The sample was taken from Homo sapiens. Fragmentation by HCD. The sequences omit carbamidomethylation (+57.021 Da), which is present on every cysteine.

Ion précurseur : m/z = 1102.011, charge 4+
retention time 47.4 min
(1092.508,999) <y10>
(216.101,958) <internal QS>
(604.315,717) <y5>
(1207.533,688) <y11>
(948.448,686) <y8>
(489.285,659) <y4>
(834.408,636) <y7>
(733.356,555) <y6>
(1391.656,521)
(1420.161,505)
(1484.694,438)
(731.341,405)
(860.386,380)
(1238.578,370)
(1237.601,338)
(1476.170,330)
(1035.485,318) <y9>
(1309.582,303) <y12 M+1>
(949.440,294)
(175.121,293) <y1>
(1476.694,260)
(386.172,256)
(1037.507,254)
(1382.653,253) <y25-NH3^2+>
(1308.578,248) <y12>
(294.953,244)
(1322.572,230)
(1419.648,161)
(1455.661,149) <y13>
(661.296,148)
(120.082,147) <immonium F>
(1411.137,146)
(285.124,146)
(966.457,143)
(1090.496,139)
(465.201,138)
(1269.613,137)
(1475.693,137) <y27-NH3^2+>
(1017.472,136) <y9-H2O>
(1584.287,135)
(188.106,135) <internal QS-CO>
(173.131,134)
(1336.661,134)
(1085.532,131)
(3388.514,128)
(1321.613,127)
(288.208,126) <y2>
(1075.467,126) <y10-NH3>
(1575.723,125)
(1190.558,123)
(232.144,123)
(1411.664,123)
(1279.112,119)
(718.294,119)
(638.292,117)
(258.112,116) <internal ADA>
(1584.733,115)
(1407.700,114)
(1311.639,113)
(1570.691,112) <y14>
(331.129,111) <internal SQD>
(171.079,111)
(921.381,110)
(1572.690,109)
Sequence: ESHPTWVDDTRIDADAIVEKIVQSQDFTDGSNTEDSNLR isolated at M+1, uncertain, 50%; or ESHPTWVDDTRIDADAIVEKIVQ[Deamidated]SQDFTDGSNTEDSNLR, outside chance, 25%; or ESHPTWVDDTRIDADAIVEKIVQSQ[Deamidated]DFTDGSNTEDSNLR, outside chance, 15%
Source protein: Early estrogen-induced gene 1 protein (EEIG1, Q5T9C2) | Location: 313-351 | Taxon: Homo sapiens | Precursor neutral mass: 4404.015 Da (M+1 peak)